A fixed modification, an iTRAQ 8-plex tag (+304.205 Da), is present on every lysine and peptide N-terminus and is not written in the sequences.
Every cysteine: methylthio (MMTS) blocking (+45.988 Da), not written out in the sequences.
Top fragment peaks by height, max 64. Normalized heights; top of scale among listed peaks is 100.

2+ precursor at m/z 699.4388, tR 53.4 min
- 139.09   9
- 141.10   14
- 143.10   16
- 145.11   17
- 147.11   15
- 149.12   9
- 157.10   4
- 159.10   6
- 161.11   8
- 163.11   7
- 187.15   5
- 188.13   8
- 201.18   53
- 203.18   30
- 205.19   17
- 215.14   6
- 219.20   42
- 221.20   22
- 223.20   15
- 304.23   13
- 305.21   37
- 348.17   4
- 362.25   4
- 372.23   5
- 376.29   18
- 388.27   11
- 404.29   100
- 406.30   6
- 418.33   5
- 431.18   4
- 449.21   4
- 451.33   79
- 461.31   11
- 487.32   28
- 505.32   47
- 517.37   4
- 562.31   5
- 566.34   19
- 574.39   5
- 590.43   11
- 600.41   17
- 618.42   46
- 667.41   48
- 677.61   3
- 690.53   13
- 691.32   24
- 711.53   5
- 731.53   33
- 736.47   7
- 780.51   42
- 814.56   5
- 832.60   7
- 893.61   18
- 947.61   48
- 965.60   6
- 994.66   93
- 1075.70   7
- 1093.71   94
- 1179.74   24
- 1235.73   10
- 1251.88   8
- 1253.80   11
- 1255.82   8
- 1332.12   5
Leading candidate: VTILTDK, probability 99%
Mods: only the fixed ones | Calculated monoisotopic mass: 1396.8751 Da | Explained intensity: 52% | Bond coverage: 6 of 6 | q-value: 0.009
Fragment matches: 376.29 is a1, 404.29 is b1, 451.33 is y1, 487.32 is b2-H2O, 505.32 is b2, 566.34 is y2, 590.43 is a3, 600.41 is b3-H2O, 618.42 is b3, 667.41 is y3, 690.53 is precursor-H2O²⁺, 731.53 is b4, 780.51 is y4, 814.56 is b5-H2O, 832.60 is b5, 893.61 is y5, 947.61 is b6, 994.66 is y6

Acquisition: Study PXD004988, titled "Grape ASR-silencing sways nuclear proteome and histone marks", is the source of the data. The biological source of the sample is Vitis vinifera. Nuclei isolated; sequential NaCl, H2SO4 and SDS nuclear protein extraction; trypsin digestion; iTRAQ 8-plex labelling; SCX fractionation into 8 master fractions; nano-LC C18 on LTQ-Orbitrap Velos with CID and HCD data-dependent acquisition. Peptides were generated by digestion with trypsin. Instrument used: LTQ Orbitrap Velos. Fragment m/z values are accurate only to about 0.5.